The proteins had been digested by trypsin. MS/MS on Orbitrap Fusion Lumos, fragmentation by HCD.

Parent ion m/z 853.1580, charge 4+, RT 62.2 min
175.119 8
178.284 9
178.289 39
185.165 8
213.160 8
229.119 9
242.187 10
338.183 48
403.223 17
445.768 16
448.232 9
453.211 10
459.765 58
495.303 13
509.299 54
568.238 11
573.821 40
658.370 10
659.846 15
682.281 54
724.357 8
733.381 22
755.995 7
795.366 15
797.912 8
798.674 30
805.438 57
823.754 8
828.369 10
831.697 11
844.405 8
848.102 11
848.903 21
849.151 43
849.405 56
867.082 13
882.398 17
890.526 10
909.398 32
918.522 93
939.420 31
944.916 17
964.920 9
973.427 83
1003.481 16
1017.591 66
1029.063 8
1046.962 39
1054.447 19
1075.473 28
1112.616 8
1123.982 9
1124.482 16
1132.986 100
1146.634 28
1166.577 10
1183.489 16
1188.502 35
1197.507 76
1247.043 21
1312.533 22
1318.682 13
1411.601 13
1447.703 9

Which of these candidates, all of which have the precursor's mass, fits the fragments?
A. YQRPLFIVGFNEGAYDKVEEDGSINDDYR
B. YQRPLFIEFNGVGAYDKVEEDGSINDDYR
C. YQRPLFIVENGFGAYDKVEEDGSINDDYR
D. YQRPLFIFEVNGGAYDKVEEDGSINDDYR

It's C: YQRPLFIVENGFGAYDKVEEDGSINDDYR. Compare the matched b and y ions: 23 for A, 21 for B, 27 for C and 21 for D.

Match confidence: 99%
Annotation: 175.119 -> y1, 338.183 -> y2, 453.211 -> y3, 568.238 -> y4, 682.281 -> y5, 795.366 -> y6, 882.398 -> y7, 939.420 -> y8, 1054.447 -> y9, 1183.489 -> y10, 1312.533 -> y11, 1411.601 -> y12, 909.398 -> y15^2, 944.916 -> y16^2, 973.427 -> y17^2, 1046.962 -> y18^2, 1075.473 -> y19^2, 448.232 -> b3, 658.370 -> b5, 805.438 -> b6, 403.223 -> b6^2, 918.522 -> b7, 459.765 -> b7^2, 1017.591 -> b8, 509.299 -> b8^2, 1146.634 -> b9, 573.821 -> b9^2, 964.920 -> y17-NH3^2, 1123.982 -> y20-NH3^2, 1188.502 -> y21-NH3^2, 890.526 -> a7, 848.903 -> precursor-NH3^4, 185.165 -> int IV-CO, 213.160 -> int IV, 229.119 -> int VE, 495.303 -> int QRPL, 849.151 -> precursor-NH3^4 M+1, 849.405 -> precursor-NH3^4 M+2, 1124.482 -> y20-NH3^2 M+1